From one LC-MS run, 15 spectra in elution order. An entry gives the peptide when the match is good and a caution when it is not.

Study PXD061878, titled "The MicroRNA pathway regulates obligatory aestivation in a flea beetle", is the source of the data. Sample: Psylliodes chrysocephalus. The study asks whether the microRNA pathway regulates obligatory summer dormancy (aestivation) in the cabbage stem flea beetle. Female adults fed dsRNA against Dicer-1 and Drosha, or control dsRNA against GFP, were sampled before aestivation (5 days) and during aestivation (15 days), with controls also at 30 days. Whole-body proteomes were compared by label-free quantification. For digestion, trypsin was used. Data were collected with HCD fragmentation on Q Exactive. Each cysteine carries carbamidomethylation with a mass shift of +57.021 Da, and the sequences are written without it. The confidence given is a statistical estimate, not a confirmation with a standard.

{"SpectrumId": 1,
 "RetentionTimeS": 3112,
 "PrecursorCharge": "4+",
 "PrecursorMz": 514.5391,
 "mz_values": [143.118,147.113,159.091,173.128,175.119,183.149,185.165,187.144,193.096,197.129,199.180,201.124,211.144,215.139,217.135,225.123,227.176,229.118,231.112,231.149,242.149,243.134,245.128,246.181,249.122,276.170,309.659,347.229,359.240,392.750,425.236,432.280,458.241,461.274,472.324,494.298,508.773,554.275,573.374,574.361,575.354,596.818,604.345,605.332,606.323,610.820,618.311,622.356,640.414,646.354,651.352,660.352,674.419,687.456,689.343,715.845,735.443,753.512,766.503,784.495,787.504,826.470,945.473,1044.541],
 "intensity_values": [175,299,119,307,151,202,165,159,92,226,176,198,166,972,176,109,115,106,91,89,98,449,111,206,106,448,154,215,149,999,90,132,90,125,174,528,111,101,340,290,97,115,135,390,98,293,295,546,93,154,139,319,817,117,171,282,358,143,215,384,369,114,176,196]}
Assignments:
147.11	y(1)
246.18	y(2)
347.23	y(3)
494.30	y(4)
622.36	y(5)
735.44	y(6)
276.17	b(2)
554.28	b(10)(2+)
610.82	b(11)(2+)
660.35	b(12)(2+)
604.35	y(5)-H2O
605.33	y(5)-NH3
651.35	b(12)-H2O(2+)
ID: FKPFGTEGKDLVIQFTVK with an M+1 precursor
Chance of being right: 0.99
Calculated mass: 2053.1248 Da | Neutral mass: 2054.127 Da (M+1 peak) | Residues the ladder does not order: F1-K2, P3-D10

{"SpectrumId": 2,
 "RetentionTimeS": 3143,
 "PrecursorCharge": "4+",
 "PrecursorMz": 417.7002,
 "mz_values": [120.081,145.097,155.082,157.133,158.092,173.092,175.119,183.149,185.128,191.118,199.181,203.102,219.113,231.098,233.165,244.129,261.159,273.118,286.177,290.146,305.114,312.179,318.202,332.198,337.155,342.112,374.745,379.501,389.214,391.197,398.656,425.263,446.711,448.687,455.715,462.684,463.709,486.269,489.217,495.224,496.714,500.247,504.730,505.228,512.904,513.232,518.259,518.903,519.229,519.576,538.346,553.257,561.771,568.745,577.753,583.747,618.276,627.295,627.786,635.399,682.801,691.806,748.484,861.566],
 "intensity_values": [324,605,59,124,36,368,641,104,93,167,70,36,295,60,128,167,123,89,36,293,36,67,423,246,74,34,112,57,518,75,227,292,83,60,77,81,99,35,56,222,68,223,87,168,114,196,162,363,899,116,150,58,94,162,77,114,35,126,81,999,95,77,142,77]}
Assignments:
175.12	y(1)
290.15	y(2)
389.21	y(3)
518.26	y(4)
513.23	y(8)(2+)
577.75	y(9)(2+)
627.30	y(10)(2+)
691.81	y(11)(2+)
185.13	b(2)
286.18	b(3)
158.09	y(1)-NH3
273.12	y(2)-NH3
500.25	y(4)-H2O
568.75	y(9)-H2O(2+)
618.28	y(10)-H2O(2+)
682.80	y(11)-H2O(2+)
157.13	a(2)
ID: LATEVEDLQLEVDR with a calcium ion in place of two protons (+37.947 Da); the site is not settled
Chance of being right: 0.90
Neutral mass: 1666.772 Da

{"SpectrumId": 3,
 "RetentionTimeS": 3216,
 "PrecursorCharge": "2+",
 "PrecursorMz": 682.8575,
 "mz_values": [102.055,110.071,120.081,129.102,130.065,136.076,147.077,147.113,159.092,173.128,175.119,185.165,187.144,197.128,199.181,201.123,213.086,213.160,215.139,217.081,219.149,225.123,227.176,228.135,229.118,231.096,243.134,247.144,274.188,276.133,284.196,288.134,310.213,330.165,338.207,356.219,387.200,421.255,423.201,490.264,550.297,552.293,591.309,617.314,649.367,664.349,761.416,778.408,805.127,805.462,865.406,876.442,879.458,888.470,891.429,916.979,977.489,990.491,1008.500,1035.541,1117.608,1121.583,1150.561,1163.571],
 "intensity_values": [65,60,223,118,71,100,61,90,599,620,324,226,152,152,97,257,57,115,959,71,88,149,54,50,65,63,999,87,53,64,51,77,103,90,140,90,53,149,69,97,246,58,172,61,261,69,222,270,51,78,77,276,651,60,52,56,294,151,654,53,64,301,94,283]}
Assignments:
175.12	y(1)
274.19	y(2)
421.26	y(3)
550.30	y(4)
649.37	y(5)
778.41	y(6)
879.46	y(7)
1008.50	y(8)
1121.58	y(9)
243.13	b(2)
356.22	b(3)
990.49	y(8)-H2O
552.29	y(9)-H2O(2+)
225.12	b(2)-H2O
338.21	b(3)-H2O
102.06	a(1)
215.14	a(2)
199.18	internal LI-CO
201.12	internal EV-CO
213.09	internal ET-H2O
219.15	internal FV-CO
227.18	internal LI
229.12	internal EV
231.10	internal ET
247.14	internal FV
330.17	internal TEV
120.08	immonium F
ID: ELIETEVEFVR with an M+1 precursor
Chance of being right: 0.99
Calculated mass: 1362.7031 Da | Neutral mass: 1363.700 Da (M+1 peak) | Residues the ladder does not order: E1-L2

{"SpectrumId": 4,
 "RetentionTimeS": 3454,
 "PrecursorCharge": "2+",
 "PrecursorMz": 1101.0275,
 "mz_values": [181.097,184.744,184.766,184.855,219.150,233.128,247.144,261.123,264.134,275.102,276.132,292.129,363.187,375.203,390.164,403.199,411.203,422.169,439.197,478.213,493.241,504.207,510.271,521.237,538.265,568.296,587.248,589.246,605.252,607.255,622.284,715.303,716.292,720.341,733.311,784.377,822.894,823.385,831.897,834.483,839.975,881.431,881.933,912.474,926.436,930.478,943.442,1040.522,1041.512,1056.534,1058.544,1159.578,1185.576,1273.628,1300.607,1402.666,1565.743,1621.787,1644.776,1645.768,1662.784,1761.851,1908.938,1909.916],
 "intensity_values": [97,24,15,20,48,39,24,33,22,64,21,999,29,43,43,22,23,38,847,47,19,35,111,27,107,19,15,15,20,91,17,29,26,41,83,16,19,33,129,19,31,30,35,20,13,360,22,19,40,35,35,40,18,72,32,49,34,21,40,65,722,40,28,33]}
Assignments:
363.19	y(3)
478.21	y(4)
607.26	y(5)
720.34	y(6)
930.48	y(8)
1058.54	y(9)
1159.58	y(10)
1273.63	y(11)
1402.67	y(12)
1565.74	y(13)
1662.78	y(14)
831.90	y(14)(2+)
1761.85	y(15)
881.43	y(15)(2+)
1908.94	y(16)
292.13	b(2)
439.20	b(3)
538.27	b(4)
589.25	y(5)-H2O
912.47	y(8)-H2O
1040.52	y(9)-H2O
1041.51	y(9)-NH3
1644.78	y(14)-H2O
1645.77	y(14)-NH3
822.89	y(14)-H2O(2+)
823.39	y(14)-NH3(2+)
275.10	b(2)-NH3
422.17	b(3)-NH3
521.24	b(4)-NH3
264.13	a(2)
411.20	a(3)
510.27	a(4)
219.15	internal FV-CO
233.13	internal PY-CO
247.14	internal FV
261.12	internal PY
276.13	internal QF
375.20	internal QFV
390.16	internal PYE
504.21	internal PYEN
568.30	internal PLIED
605.25	internal PYENT
733.31	internal PYENTQ
881.93	y(15)(2+) isotope
ID: YQFVPYENTQPLIEDSEK with an M+1 precursor
Chance of being right: 0.99
Calculated mass: 2199.0372 Da | Neutral mass: 2200.040 Da (M+1 peak) | Residues the ladder does not order: Y1-Q2, P11-L12, S16-K18

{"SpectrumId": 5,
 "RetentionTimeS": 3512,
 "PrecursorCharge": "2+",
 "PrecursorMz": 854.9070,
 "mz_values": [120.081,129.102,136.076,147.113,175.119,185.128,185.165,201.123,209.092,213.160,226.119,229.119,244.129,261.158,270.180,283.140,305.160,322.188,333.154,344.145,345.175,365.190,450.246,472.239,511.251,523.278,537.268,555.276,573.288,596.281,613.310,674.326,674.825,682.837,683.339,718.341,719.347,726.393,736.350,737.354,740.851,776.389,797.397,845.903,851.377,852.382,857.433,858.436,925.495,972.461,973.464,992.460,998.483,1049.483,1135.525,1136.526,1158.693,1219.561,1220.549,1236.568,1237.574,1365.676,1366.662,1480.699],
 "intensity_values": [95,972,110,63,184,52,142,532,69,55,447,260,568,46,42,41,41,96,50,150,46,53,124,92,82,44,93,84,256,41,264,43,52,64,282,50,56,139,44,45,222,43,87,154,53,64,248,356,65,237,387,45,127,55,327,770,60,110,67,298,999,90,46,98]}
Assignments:
175.12	y(1)
322.19	y(2)
450.25	y(3)
613.31	y(4)
726.39	y(5)
857.43	y(6)
972.46	y(7)
1135.53	y(8)
1236.57	y(9)
682.84	y(10)(2+)
229.12	b(2)
344.15	b(3)
472.24	b(4)
573.29	b(5)
736.35	b(6)
851.38	b(7)
305.16	y(2)-NH3
596.28	y(4)-NH3
674.33	y(10)-NH3(2+)
555.28	b(5)-H2O
718.34	b(6)-H2O
201.12	a(2)
345.18	internal DKT
120.08	immonium F
136.08	immonium Y
674.83	y(10)-NH3(2+) isotope
683.34	y(10)(2+) isotope
719.35	b(6)-H2O isotope
737.35	b(6) isotope
852.38	b(7) isotope
858.44	y(6) isotope
973.46	y(7) isotope
1136.53	y(8) isotope
1237.57	y(9) isotope
ID: DLDKTYDMIYQFR with an M+1 precursor
Chance of being right: 0.99
Calculated mass: 1706.7974 Da | Neutral mass: 1707.799 Da (M+1 peak) | Residues the ladder does not order: D1-L2

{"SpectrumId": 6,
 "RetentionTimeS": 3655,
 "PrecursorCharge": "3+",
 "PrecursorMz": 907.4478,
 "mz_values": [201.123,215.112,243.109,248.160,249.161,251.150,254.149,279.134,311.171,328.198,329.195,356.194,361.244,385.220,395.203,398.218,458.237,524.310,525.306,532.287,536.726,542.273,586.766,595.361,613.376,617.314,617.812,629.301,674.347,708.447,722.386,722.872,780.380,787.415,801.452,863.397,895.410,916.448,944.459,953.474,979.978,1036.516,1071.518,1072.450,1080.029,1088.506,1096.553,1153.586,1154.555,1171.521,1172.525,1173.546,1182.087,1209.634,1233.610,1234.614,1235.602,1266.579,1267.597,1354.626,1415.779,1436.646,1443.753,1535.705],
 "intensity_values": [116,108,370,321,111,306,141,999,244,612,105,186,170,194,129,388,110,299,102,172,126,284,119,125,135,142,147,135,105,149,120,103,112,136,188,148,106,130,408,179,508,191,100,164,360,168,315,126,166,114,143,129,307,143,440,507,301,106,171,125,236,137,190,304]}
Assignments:
248.16	y(2)
361.24	y(3)
524.31	y(4)
1096.55	y(10)
1209.63	y(11)
1443.75	y(13)
722.39	y(13)(2+)
944.46	y(18)(2+)
979.98	y(19)(2+)
1036.52	y(20)(2+)
1080.03	y(21)(2+)
1182.09	y(23)(2+)
243.11	b(4)
356.19	b(5)
1071.52	y(21)-NH3(2+)
395.20	b(6)-H2O
542.27	b(7)-H2O
629.30	b(8)-H2O
1354.63	b(16)-H2O
215.11	a(4)
328.20	a(5)
ID: GGAGLGFSIAGGTDNPHIGDDTAIYITK with an M+2 precursor
Chance of being right: 0.90
Calculated mass: 2717.3297 Da | Neutral mass: 2719.322 Da (M+2 peak) | Residues the ladder does not order: G1-G4, G6-F7, G11-N15, P16-H17, G19-I24, T27-K28

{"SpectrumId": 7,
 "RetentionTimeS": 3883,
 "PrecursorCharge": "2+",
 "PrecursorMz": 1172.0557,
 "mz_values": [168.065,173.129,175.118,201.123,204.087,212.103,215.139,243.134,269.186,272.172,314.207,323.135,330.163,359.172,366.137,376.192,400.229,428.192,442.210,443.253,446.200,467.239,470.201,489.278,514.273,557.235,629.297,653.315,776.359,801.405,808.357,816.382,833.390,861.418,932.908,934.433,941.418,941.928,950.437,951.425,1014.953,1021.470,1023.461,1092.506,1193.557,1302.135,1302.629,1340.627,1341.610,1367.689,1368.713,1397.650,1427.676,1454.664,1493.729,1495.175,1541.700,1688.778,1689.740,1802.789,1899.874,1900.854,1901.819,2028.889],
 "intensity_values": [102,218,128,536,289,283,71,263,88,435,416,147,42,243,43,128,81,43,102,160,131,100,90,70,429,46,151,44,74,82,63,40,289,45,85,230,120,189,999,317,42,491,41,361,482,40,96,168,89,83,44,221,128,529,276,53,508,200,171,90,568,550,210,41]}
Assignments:
175.12	y(1)
272.17	y(2)
400.23	y(3)
514.27	y(4)
629.30	y(5)
776.36	y(6)
833.39	y(7)
934.43	y(8)
1021.47	y(9)
1092.51	y(10)
1193.56	y(11)
1340.63	y(12)
1397.65	y(13)
1454.66	y(14)
1541.70	y(15)
1688.78	y(16)
1802.79	y(17)
1899.87	y(18)
950.44	y(18)(2+)
2028.89	y(19)
1014.95	y(19)(2+)
201.12	b(2)
314.21	b(3)
443.25	b(4)
801.41	b(7)
941.42	y(18)-H2O(2+)
941.93	y(18)-NH3(2+)
173.13	a(2)
212.10	internal PN
215.14	internal IE-CO
243.13	internal IE
359.17	internal PNF
446.20	internal PNFS
ID: SLIEPNFSGGFTASTGFDNQPR with an M+1 precursor
Chance of being right: 0.99
Calculated mass: 2341.0975 Da | Neutral mass: 2342.097 Da (M+1 peak) | Residues the ladder does not order: S1-L2

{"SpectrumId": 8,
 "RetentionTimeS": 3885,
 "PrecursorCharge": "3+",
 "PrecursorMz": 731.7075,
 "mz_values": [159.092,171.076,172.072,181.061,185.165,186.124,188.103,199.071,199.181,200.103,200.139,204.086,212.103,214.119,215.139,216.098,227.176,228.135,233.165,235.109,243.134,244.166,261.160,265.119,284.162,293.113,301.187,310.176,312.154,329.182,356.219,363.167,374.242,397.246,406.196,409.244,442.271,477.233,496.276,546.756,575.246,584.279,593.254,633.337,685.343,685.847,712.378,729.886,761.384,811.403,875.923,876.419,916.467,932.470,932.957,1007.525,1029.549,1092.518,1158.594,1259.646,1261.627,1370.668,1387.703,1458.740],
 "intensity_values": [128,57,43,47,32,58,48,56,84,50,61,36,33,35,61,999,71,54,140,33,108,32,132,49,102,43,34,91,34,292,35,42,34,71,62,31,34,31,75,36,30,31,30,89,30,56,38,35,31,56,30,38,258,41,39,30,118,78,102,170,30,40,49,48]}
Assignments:
310.18	y(2)
409.24	y(3)
496.28	y(4)
633.34	y(5)
916.47	y(7)
1029.55	y(8)
1158.59	y(9)
1259.65	y(10)
1387.70	y(11)
1458.74	y(12)
811.40	y(13)(2+)
875.92	y(14)(2+)
932.47	y(15)(2+)
216.10	b(2)
329.18	b(3)
442.27	b(4)
712.38	y(6)-H2O
1370.67	y(11)-NH3
685.34	y(11)-H2O(2+)
685.85	y(11)-NH3(2+)
199.07	b(2)-NH3
312.15	b(3)-NH3
932.96	b(16)-H2O(2+)
188.10	a(2)
301.19	a(3)
199.18	internal IL-CO
200.10	internal AQ
200.14	internal NI-CO
215.14	internal LE-CO
227.18	internal IL
228.14	internal NI
235.11	internal YA
243.13	internal LE
265.12	internal EY-CO
293.11	internal EY
356.22	internal ILE
363.17	internal YAQ
406.20	internal LEY
477.23	internal LEYA
584.28	internal PHSVY
159.09	immonium W
876.42	y(14)(2+) isotope
ID: TNILEYAQTEIWPHSVYK with an M+1 precursor
Chance of being right: 0.99
Calculated mass: 2191.0950 Da | Neutral mass: 2192.101 Da (M+1 peak) | Residues the ladder does not order: T1-N2, W12-P13, Y17-K18

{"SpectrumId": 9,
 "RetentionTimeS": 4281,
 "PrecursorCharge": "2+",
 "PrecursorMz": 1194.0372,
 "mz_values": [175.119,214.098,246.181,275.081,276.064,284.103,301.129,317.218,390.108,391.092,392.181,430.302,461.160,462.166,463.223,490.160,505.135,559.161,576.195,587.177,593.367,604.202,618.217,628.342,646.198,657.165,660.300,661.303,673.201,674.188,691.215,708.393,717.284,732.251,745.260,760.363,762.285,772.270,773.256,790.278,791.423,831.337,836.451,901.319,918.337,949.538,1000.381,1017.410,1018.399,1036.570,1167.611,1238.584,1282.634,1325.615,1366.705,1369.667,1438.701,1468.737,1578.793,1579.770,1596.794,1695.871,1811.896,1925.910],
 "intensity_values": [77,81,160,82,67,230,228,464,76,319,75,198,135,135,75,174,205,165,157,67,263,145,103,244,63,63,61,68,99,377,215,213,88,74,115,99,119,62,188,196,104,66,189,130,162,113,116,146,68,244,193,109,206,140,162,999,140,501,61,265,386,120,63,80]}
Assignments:
246.18	y(2)
317.22	y(3)
430.30	y(4)
593.37	y(5)
708.39	y(6)
836.45	y(7)
949.54	y(8)
1036.57	y(9)
1167.61	y(10)
1282.63	y(11)
1369.67	y(12)
1468.74	y(13)
1596.79	y(14)
1695.87	y(15)
1925.91	y(17)
301.13	b(2)
461.16	b(3)
691.22	b(5)
790.28	b(6)
918.34	b(7)
1017.41	b(8)
1578.79	y(14)-H2O
1579.77	y(14)-NH3
284.10	b(2)-NH3
559.16	b(4)-NH3
673.20	b(5)-H2O
674.19	b(5)-NH3
772.27	b(6)-H2O
773.26	b(6)-NH3
901.32	b(7)-NH3
1000.38	b(8)-NH3
762.29	a(6)
275.08	internal NC
276.06	internal CD
390.11	internal NCD
391.09	internal CDD
392.18	internal DYI
463.22	internal DYIA
490.16	internal CDDV
505.14	internal NCDD
ID: WNCDDVQVSDMSLQDYIAVK with an M+1 precursor
Chance of being right: 0.99
Calculated mass: 2385.0617 Da | Neutral mass: 2386.060 Da (M+1 peak) | Residues the ladder does not order: W1-N2, V19-K20

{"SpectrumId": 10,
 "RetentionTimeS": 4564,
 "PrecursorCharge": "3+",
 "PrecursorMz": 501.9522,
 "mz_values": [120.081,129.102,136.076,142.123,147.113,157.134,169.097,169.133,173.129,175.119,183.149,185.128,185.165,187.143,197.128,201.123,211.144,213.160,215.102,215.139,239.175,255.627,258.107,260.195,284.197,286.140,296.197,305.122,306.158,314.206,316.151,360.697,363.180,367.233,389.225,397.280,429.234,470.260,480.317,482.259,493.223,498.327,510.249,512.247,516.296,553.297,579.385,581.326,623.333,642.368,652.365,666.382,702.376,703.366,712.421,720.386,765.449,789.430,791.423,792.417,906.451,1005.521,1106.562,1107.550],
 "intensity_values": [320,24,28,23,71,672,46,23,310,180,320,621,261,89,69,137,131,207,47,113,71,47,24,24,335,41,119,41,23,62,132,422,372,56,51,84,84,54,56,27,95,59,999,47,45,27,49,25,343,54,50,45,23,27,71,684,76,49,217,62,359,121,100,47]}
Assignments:
175.12	y(1)
306.16	y(2)
363.18	y(3)
510.25	y(4)
255.63	y(4)(2+)
623.33	y(5)
720.39	y(6)
360.70	y(6)(2+)
791.42	y(7)
906.45	y(8)
1005.52	y(9)
1106.56	y(10)
185.13	b(2)
284.20	b(3)
397.28	b(4)
498.33	b(5)
712.42	b(7)
493.22	y(4)-NH3
703.37	y(6)-NH3
480.32	b(5)-H2O
579.39	b(6)-H2O
765.45	b(8)-H2O
157.13	a(2)
169.10	internal AP
173.13	internal TV-CO
183.15	internal PI-CO
185.17	internal LV-CO
187.14	internal LT-CO
197.13	internal LT-H2O
201.12	internal TV
211.14	internal PI
213.16	internal LV
215.10	internal VD
215.14	internal LT
286.14	internal VDA
296.20	internal VLT-H2O
314.21	internal VLT
316.15	internal TVD
429.23	internal LTVD
120.08	immonium F
ID: ALVLTVDAPIFGMR with an M+1 precursor
Chance of being right: 0.99
Calculated mass: 1501.8327 Da | Neutral mass: 1502.835 Da (M+1 peak) | Residues the ladder does not order: A1-L2

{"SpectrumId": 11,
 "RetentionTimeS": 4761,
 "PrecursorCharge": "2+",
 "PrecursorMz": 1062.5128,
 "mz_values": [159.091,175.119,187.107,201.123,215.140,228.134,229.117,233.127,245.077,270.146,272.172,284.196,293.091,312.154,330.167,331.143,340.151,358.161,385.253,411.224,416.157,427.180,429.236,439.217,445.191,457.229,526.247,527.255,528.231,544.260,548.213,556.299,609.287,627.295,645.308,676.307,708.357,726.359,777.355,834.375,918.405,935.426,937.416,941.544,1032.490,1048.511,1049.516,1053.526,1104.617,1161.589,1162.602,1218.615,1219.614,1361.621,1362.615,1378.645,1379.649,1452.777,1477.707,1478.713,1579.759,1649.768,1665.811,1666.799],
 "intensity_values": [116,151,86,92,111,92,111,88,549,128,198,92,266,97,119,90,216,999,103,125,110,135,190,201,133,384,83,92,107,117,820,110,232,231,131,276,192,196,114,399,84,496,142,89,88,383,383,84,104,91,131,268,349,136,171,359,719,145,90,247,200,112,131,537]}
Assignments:
293.09	y(2)
548.21	y(5)
676.31	y(6)
777.36	y(7)
834.38	y(8)
935.43	y(9)
1048.51	y(10)
1161.59	y(11)
1218.62	y(12)
1378.65	y(13)
1477.71	y(14)
245.08	b(2)
358.16	b(3)
457.23	b(4)
544.26	b(5)
645.31	b(6)
918.41	y(9)-NH3
1361.62	y(13)-NH3
340.15	b(3)-H2O
439.22	b(4)-H2O
526.25	b(5)-H2O
627.30	b(6)-H2O
726.36	b(7)-H2O
330.17	a(3)
429.24	a(4)
187.11	internal VS
201.12	internal TV
215.14	internal LT
229.12	internal DL
284.20	internal GLL
331.14	internal CGL
416.16	internal PSAC
527.26	b(5)-H2O isotope
1049.52	y(10) isotope
1162.60	y(11) isotope
1219.61	y(12) isotope
1362.62	y(13)-NH3 isotope
1379.65	y(13) isotope
1478.71	y(14) isotope
ID: EDLVSTVCGLLTGTKPSACN with an M+2 precursor
Chance of being right: 0.99
Calculated mass: 2121.0082 Da | Neutral mass: 2123.011 Da (M+2 peak) | Residues the ladder does not order: E1-D2, P16-A18, C19-N20

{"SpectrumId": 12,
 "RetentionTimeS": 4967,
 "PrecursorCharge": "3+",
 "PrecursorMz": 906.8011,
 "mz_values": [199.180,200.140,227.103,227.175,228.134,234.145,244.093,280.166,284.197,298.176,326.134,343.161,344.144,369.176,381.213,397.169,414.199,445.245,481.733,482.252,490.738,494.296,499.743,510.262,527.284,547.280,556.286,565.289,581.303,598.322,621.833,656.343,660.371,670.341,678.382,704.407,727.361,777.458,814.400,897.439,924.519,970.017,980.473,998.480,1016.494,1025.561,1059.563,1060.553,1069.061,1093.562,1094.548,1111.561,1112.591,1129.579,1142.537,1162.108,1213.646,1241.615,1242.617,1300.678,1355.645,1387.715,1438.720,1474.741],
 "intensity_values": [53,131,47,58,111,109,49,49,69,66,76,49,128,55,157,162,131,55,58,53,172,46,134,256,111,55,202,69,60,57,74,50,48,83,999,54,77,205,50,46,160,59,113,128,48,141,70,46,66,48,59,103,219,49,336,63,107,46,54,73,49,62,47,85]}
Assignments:
234.15	y(2)
381.21	y(3)
494.30	y(4)
678.38	y(6)
777.46	y(7)
924.52	y(8)
1025.56	y(9)
1112.59	y(10)
1213.65	y(11)
1300.68	y(12)
1387.72	y(13)
1474.74	y(14)
228.13	b(2)
343.16	b(3)
414.20	b(4)
527.28	b(5)
598.32	b(6)
727.36	b(7)
814.40	b(8)
1016.49	b(10)
1129.58	b(11)
660.37	y(6)-H2O
326.13	b(3)-NH3
397.17	b(4)-NH3
510.26	b(5)-NH3
897.44	b(9)-H2O
998.48	b(10)-H2O
1111.56	b(11)-H2O
200.14	a(2)
199.18	internal IL-CO
227.18	internal IL
280.17	internal PSL-H2O
298.18	internal PSL
445.25	internal TFVP
ID: QVDAIAESTTILSSSTSTFVPSLFSK with an M+2 precursor
Chance of being right: 0.99
Calculated mass: 2715.3855 Da | Neutral mass: 2717.381 Da (M+2 peak) | Residues the ladder does not order: Q1-V2, P21-S22, S25-K26

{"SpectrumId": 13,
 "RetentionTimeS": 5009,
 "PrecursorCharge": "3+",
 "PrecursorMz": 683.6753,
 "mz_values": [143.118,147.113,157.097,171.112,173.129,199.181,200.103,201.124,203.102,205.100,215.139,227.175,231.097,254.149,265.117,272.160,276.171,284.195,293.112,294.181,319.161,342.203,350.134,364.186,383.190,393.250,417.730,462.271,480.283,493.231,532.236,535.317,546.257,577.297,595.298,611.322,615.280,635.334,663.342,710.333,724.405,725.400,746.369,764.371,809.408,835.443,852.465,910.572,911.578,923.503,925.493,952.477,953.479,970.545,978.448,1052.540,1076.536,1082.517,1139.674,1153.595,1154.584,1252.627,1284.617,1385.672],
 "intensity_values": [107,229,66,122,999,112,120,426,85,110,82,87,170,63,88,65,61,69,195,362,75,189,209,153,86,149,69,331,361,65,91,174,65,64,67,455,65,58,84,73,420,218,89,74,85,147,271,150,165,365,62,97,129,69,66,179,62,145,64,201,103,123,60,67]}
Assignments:
147.11	y(1)
294.18	y(2)
393.25	y(3)
480.28	y(4)
611.32	y(5)
724.41	y(6)
852.47	y(7)
923.50	y(8)
1052.54	y(9)
1153.60	y(10)
577.30	y(10)(2+)
1284.62	y(11)
1385.67	y(12)
201.12	b(2)
364.19	b(3)
493.23	b(4)
663.34	b(6)
276.17	y(2)-H2O
462.27	y(4)-H2O
835.44	y(7)-NH3
417.73	y(7)-H2O(2+)
532.24	b(5)-H2O
746.37	b(7)-H2O
978.45	b(9)-H2O
173.13	a(2)
143.12	internal GL-CO
171.11	internal GL
200.10	internal AQ
203.10	internal TE-CO
215.14	internal LT
231.10	internal TE
254.15	internal GLT-H2O
265.12	internal YE-CO
272.16	internal GLT
293.11	internal YE
350.13	internal YEG
ID: SLYEGLTMTEAQLMSVFK with an M+1 precursor
Chance of being right: 0.99
Calculated mass: 2047.0006 Da | Neutral mass: 2048.004 Da (M+1 peak) | Residues the ladder does not order: S1-L2, G5-L6

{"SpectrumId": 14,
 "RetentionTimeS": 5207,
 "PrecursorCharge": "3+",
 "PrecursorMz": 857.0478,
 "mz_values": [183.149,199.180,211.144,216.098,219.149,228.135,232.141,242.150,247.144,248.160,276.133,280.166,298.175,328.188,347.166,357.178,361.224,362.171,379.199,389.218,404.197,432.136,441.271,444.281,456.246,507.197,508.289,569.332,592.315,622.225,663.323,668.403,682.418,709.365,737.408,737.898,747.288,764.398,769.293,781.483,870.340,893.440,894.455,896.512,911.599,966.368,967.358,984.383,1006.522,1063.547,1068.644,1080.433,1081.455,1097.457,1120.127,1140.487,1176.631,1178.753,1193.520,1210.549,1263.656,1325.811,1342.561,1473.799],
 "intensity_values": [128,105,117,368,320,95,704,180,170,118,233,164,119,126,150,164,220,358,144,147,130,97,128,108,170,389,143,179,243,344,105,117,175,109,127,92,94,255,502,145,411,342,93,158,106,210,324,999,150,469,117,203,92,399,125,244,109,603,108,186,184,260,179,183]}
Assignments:
232.14	y(2)
347.17	y(3)
507.20	y(4)
622.23	y(5)
769.29	y(6)
870.34	y(7)
984.38	y(8)
1097.46	y(9)
1210.55	y(10)
247.14	b(2)
362.17	b(3)
1140.49	b(10)
966.37	y(8)-H2O
967.36	y(8)-NH3
1080.43	y(9)-NH3
1193.52	y(10)-NH3
219.15	a(2)
216.10	internal NT
228.14	internal LN
432.14	internal SNDD
ID: VFDFSLSNDDM(ox)ALLNTFDCN(deam)GR with an M+1 precursor
Chance of being right: 0.35
Neutral mass: 2568.122 Da (M+1 peak)

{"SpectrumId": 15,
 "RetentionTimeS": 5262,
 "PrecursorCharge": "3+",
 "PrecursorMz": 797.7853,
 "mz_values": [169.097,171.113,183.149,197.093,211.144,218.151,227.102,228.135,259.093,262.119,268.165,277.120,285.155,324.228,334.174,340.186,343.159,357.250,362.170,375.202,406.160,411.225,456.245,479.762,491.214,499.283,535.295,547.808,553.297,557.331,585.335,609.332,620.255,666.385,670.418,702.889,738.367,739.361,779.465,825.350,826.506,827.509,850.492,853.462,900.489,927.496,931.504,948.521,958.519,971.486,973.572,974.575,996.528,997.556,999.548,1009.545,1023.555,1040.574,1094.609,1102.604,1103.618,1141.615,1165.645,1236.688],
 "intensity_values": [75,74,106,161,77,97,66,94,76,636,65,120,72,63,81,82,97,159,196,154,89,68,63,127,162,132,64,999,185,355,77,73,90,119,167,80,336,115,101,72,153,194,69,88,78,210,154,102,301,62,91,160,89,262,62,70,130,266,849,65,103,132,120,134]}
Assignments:
357.25	y(3)
997.56	y(9)
499.28	y(9)(2+)
1094.61	y(10)
547.81	y(10)(2+)
1165.65	y(11)
1236.69	y(12)
262.12	b(2)
375.20	b(3)
585.34	b(5)
927.50	b(8)
1040.57	b(9)
666.39	y(13)-H2O(2+)
1023.56	b(9)-NH3
169.10	internal AP
183.15	internal LP-CO
211.14	internal LP
227.10	internal EP
228.14	internal NL
324.23	internal LPI
340.19	internal LEP
343.16	internal LND
456.25	internal ILND
553.30	internal PILND
ID: FNLPILNDIIAAPPTAELEPLK with an M+2 precursor
Chance of being right: 0.98
Calculated mass: 2388.3304 Da | Neutral mass: 2390.334 Da (M+2 peak) | Residues the ladder does not order: F1-N2, P4-I5, L6-D8, P14-E19, P20-K22